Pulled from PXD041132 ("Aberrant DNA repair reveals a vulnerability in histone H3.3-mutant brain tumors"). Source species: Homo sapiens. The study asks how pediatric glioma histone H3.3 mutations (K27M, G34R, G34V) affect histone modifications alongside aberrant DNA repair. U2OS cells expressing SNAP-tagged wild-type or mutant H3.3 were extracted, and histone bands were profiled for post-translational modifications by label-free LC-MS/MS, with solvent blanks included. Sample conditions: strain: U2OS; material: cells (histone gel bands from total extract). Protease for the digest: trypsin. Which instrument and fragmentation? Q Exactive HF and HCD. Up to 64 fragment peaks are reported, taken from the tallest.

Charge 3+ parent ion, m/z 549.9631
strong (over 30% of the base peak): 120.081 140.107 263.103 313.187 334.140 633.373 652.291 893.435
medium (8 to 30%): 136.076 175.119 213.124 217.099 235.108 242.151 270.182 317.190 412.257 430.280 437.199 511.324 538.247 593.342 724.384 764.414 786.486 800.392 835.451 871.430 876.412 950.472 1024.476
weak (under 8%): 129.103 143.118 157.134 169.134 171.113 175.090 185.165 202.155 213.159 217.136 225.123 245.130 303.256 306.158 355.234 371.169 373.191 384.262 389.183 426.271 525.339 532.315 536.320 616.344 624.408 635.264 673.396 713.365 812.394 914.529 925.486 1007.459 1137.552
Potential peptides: {"GK(+56.03)AVVLMGK(+56.03)NTMMR": "strong, 90%"}
Mods: propionylation on K2 and propionylation on K9
Backbone bonds with an ion: 11 of 13
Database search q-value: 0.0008
Source protein: Large ribosomal subunit protein uL10 (RPLP0, P05388)
Organism: Homo sapiens
Order not fixed by the main ion series: G1-K2, G8-K9
Fragment assignments: 175.119: y1 +R, 306.158: y2 +M, 437.199: y3 +M, 538.247: y4 +T, 652.291: y5 +N, 893.435: y7 +GK(+56.03), 1024.476: y8 +M, 1137.552: y9 +L, 242.151: b2 +GK(+56.03), 313.187: b3 +A, 412.257: b4 +V, 511.324: b5 +V, 624.408: b6 +L, 635.264: y5-17, 876.412: y7-17, 225.123: b2-17, 384.262: a4, 270.182: int AVV, 355.234: int K(+56.03)AV, 373.191: int MGK(+56.03)